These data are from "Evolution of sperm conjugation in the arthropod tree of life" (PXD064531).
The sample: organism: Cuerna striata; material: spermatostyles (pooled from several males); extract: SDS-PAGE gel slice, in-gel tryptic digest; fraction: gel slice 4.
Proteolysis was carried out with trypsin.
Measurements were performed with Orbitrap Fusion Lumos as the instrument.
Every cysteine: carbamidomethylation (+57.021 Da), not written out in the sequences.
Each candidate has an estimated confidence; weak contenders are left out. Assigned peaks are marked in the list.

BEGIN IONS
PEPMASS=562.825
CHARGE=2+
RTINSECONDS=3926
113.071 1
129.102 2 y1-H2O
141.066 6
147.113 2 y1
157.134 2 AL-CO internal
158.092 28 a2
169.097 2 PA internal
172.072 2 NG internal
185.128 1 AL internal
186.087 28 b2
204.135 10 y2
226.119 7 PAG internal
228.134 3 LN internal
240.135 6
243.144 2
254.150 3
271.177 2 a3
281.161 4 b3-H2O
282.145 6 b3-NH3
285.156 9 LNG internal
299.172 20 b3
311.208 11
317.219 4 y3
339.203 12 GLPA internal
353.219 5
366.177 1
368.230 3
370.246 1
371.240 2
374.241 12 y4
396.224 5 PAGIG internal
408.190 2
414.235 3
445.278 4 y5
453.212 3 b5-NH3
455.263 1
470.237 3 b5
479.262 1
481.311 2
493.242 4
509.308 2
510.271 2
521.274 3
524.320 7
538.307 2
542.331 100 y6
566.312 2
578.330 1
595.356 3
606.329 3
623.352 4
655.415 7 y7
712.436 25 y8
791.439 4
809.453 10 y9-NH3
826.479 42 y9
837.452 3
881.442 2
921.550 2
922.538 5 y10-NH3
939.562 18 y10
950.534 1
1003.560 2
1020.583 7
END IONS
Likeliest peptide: NALNGLPAGIGK (0.99)
Elemental formula: C49H85N15O15
Calculated monoisotopic mass: 1123.6350 Da
Matched intensity: 78%
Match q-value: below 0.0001
Protein: Cytosol aminopeptidase (g.23098, A0A1B6G7K8)
Residues: 63-74
Residues the ladder does not order: N1-A2